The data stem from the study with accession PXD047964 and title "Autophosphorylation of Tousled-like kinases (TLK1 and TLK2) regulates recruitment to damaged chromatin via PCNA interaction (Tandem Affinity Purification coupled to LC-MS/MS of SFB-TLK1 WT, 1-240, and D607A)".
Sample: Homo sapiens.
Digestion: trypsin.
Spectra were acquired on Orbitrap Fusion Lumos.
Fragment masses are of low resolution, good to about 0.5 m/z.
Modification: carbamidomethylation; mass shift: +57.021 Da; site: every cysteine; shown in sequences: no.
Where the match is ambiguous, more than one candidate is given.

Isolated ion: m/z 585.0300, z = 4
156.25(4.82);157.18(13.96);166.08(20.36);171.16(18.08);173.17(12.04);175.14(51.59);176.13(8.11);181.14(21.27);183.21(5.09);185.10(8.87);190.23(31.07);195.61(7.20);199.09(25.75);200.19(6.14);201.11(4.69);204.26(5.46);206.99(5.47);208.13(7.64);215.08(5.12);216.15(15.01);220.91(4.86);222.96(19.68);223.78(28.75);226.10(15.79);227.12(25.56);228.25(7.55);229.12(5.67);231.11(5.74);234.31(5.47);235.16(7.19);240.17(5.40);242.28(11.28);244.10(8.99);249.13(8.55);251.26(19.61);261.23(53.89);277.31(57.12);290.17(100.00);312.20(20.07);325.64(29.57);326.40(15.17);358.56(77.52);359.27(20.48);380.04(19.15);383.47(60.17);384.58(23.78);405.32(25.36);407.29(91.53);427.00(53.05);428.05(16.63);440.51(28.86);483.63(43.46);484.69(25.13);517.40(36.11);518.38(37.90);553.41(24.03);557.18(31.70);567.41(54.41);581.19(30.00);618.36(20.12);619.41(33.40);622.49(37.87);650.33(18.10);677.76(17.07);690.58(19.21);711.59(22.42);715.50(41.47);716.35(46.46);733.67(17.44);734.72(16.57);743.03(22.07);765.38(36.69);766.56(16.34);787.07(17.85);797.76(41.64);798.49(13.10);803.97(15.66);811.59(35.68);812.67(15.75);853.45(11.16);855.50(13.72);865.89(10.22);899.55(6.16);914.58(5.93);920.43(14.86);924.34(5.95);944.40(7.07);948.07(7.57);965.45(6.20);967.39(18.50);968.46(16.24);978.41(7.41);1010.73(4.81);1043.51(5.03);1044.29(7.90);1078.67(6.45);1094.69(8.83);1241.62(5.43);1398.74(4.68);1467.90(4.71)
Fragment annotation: 157.18 y1-18, 175.14 y1, 204.26 b3^2+, 242.28 a2, 261.23 b4^2+, 290.17 y2, 325.64 b5^2+, 383.47 b6^2+, 405.32 y3, 407.29 b3, 440.51 b7^2+, 483.63 b8^2+, 518.38 y4, 619.41 y5, 622.49 y10^2+, 650.33 b5, 716.35 y6, 743.03 b12^2+, 765.38 b6, 766.56 b6 iso1, 787.07 y13^2+, 811.59 b13^2+, 853.45 y7, 967.39 b16^2+, 968.46 y8, 1241.62 b10
Putative peptide: RIHNEDNSQFKDHPTLN(deam)DR [98%]
PTMs: deamidation on N17; Intensity explained: 41%; Backbone bonds with an ion: 16 of 18; Protein match: Serine/threonine-protein kinase tousled-like 2 (TLK2, Q86UE8); Protein positions: 443-461; Organism: Homo sapiens; Order taken from the database: R1-H3